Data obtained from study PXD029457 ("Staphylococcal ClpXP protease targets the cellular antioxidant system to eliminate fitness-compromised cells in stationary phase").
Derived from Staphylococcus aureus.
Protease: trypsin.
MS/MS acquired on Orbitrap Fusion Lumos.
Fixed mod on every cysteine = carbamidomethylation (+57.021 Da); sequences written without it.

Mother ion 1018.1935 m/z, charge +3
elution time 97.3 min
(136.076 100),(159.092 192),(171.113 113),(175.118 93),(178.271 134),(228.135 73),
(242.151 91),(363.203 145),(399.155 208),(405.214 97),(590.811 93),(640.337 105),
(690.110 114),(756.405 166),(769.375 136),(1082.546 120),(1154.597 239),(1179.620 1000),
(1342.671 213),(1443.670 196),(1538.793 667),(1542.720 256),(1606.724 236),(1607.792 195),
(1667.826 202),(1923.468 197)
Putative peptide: VAGYIEIPDADIKEPVYPGPATPEQLNR
Certainty: 90%
Molecular formula: C138H214N34O44
Monoisotopic mass: 3051.5553 Da
Order not shown by the fragments: V1-A2, Y4-K13, P15-V16, G19-T22, P23-N27
Interpreted peaks: 136.076 = Y immonium, 171.113 = b2, 175.118 = y1, 228.135 = b3, 242.151 = internal-QL, 405.214 = internal-AGYI, 756.405 = y6, 1082.546 = y10, 1179.620 = y11, 1342.671 = y12, 1538.793 = y14, 1667.826 = y15